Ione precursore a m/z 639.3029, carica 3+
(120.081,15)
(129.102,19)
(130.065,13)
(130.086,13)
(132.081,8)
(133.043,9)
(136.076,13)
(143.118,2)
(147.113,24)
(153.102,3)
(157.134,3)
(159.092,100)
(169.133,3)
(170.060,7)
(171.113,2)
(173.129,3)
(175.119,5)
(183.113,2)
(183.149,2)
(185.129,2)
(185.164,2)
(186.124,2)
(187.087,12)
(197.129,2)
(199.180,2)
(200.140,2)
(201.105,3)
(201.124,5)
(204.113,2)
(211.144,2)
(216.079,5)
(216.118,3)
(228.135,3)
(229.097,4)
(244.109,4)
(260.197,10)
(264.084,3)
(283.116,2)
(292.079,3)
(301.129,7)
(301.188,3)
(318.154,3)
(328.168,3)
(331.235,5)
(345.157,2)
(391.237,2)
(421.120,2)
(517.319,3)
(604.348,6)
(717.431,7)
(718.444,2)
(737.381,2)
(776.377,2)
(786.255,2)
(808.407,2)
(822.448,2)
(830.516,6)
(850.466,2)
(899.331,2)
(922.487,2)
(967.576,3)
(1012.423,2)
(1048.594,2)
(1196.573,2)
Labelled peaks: 147.113 = y1+, 260.197 = y2+, 331.235 = y3+, 517.319 = y4+, 604.348 = y5+, 717.431 = y6+, 830.516 = y7+, 967.576 = y8+, 301.129 = b3+, 129.102 = y1-H2O+, 130.086 = y1-NH3+, 157.134 = internal AL-CO, 173.129 = internal LS-CO, 183.113 = internal LS-H2O, 185.129 = internal AL, 201.124 = internal LS, 244.109 = internal GW, 264.084 = internal C[+57.0215]M-CO, 292.079 = internal C[+57.0215]M, 345.157 = internal SWA, 421.120 = internal C[+57.0215]ME, 133.043 = C(cam) immonium, 159.092 = W immonium
Peptide: GGWC[+57.0215]MENNHLLSWALK (prob. 99%)
Modifications: carbamidomethylation on C4
Monoisotopic mass: 1914.8869 Da
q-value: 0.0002
Species: Gallus gallus
Residues whose order the peaks leave open: G1-W3, C4-N8

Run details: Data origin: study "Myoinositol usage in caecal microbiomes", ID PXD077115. The sample was taken from Gallus gallus. Culture cell pellets washed in PBS, lysed in SDS buffer, SDS-PAGE with in-gel trypsin digestion, C18 stage-tip cleanup; label-free LC-MS/MS on Orbitrap; protein-SIP analysis with Sipros4. The sample: material: enrichment culture cell pellet from caecal digesta; treatment: 13C-labelled myo-inositol, 1 mM; dose: 1 mM; time: 8 hour incubation; medium: anaerobic minimal medium, 39 °C. The digest was prepared with trypsin. Tandem mass spectra were obtained on Q Exactive HF by means of HCD fragmentation.